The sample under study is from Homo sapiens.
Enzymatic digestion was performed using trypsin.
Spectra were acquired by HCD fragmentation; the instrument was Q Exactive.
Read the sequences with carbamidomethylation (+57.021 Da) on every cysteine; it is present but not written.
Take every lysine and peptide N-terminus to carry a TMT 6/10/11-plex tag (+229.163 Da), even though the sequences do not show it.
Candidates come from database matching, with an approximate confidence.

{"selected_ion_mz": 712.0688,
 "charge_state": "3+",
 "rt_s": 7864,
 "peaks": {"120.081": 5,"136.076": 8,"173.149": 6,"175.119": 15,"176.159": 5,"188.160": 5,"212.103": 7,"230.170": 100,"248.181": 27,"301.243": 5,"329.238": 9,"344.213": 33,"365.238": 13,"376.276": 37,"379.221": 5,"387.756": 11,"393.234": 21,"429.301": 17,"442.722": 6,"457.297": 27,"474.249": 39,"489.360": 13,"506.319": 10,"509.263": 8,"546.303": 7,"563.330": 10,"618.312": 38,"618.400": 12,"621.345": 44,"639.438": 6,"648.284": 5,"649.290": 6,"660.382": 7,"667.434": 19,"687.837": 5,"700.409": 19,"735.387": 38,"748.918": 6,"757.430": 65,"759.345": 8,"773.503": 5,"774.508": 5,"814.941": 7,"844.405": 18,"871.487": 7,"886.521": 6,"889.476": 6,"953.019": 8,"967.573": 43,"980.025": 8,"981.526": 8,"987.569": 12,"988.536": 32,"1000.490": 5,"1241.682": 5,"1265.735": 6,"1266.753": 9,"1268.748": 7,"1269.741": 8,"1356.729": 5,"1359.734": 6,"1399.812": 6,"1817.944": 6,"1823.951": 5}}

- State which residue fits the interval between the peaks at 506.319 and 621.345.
  Gap 115.026: aspartate (D), residue mass 115.027.

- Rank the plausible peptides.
  YLDNPNALTERELK
Confidence: almost certain, 99%
Alternative assignments: none close

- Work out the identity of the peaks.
  136.076 (imm Y); 230.170 (tag ion); 365.238 (a1); 376.276 (y1); 387.756 (y4++); 393.234 (b1); 489.360 (y2); 506.319 (b2); 618.400 (y3); 621.345 (b3); 700.409 (y10++); 735.387 (b4); 748.918 (y11-NH3++); 757.430 (y11++); 774.508 (y4); 814.941 (y12++); 871.487 (y13++); 886.521 (y5-NH3); 987.569 (y6-NH3); 1000.490 (b7-NH3); 1399.812 (y10)

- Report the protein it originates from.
  KN motif and ankyrin repeat domain-containing protein 2 (KANK2, Q63ZY3), residues 604 to 617.